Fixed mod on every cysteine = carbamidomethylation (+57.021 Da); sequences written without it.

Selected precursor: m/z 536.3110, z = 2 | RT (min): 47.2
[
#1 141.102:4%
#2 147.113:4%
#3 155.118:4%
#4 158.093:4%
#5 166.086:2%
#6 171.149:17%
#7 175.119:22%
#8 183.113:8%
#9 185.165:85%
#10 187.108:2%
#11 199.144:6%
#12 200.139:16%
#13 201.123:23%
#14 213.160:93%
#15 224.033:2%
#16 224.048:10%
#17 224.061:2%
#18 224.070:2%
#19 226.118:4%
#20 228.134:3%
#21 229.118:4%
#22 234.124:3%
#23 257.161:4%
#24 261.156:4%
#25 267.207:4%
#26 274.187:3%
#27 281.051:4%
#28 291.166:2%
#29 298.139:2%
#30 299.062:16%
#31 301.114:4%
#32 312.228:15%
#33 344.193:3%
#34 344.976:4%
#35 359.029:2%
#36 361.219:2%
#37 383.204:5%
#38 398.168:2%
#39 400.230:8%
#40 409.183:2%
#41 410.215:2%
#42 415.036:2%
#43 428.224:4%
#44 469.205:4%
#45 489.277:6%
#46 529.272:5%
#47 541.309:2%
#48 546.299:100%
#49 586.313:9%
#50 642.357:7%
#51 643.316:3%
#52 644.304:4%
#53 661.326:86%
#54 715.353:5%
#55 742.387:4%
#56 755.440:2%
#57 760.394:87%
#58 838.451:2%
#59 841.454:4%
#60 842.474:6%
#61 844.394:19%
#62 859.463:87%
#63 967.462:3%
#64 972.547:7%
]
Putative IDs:
1) VLVVDGGASVR | 99%
Formula: C46H82N14O15
Mass error: -0.9 ppm
Matched intensity: 76%
Bond coverage: 9 of 10
Source protein: 4-hydroxy-4-methyl-2-oxoglutarate aldolase (KK1_018755, A0A151TAW2)
Protein positions: 66-76
Taxon: Cajanus cajan
Assigned peaks: y1 (175.12), y2 (274.19), y3 (361.22), y5 (489.28), y6 (546.30), y7 (661.33), y8 (760.39), y9 (859.46), y10 (972.55), b2 (213.16), b3 (312.23), y1-NH3 (158.09), y2-NH3 (257.16), y3-NH3 (344.19), y6-NH3 (529.27), y7-H2O (643.32), y7-NH3 (644.30), y8-H2O (742.39), y9-H2O (841.45), a2 (185.17), int. VV-CO (171.15), int. SV (187.11), int. VV (199.14), int. DGGA (301.11)
Another precursor seems to contribute: NIEEWPQR (2+, m/z 536.26): b2 (228.13), y3 (400.23), y4 (586.31), y5 (715.35), y6 (844.39)

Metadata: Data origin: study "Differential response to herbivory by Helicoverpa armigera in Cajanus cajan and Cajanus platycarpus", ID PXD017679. This one is from Cajanus cajan. Sample conditions: material: leaf. Protease used: trypsin. The experiment used Q Exactive HF as its mass spectrometer.